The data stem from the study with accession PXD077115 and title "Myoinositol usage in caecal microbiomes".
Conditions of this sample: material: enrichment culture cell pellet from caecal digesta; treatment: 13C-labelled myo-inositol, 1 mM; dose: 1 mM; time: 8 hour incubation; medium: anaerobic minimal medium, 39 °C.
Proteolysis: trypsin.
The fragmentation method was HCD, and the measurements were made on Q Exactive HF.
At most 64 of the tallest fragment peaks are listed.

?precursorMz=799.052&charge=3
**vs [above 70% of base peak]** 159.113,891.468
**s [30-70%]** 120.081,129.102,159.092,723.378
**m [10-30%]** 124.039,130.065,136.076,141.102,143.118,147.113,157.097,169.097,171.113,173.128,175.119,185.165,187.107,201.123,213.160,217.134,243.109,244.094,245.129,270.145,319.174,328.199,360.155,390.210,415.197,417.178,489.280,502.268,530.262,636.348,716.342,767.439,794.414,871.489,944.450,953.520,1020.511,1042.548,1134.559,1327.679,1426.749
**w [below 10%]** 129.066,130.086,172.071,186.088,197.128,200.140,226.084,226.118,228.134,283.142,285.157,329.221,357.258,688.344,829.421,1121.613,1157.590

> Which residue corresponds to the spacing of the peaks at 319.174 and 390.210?
The difference is 71.036, which corresponds to alanine (A), residue mass 71.037.

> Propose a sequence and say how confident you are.
SVPFDGIWIDMNEPASFVAGSR
ID confidence: 99%

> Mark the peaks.
y1 175.12 | y3 319.17 | y4 390.21 | y5 489.28 | y6 636.35 | y7 723.38 | y8 794.41 | y9 891.47 | y10 1020.51 | y11 1134.56 | b2 187.11 | b2-H2O 169.10 | a2 159.11 | int. AG 129.07 | int. GI-CO 143.12 | int. GI 171.11 | int. VP 197.13 | int. PF-CO 217.13 | int. NE-H2O 226.08 | int. VAG 228.13 | int. NE 244.09 | int. PF 245.13 | int. PFD 360.16 | int. WID 415.20 | int. PFDG 417.18 | int. PASFV 502.27 | int. PFDGI 530.26 | int. PFDGIW 716.34 | Imm-F 120.08 | Imm-W 159.09

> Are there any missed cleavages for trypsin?
There are none.